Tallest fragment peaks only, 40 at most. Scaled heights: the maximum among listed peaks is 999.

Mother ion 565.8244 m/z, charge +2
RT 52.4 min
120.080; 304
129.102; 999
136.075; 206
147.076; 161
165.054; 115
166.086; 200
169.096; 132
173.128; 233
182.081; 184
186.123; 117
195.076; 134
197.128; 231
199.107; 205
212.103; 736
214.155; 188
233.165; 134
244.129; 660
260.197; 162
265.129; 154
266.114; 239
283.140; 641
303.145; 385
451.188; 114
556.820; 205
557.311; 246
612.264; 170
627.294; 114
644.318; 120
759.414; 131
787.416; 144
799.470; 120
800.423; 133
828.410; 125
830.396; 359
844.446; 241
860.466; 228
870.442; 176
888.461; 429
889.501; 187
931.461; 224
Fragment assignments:
  260.197 y(2)
  889.501 y(8)
  612.264 b(6)-H2O
  214.155 a(2)
  556.820 parent-H2O²⁺
  557.311 parent-NH3²⁺
Suggested sequence: QLSADDLKKL - tentative, 60%
Neutral mass: 1129.634 Da

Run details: Organism(s): Homo sapiens. Digestion of the proteins employed chymotrypsin. Spectra from Orbitrap Eclipse, fragmentation method HCD.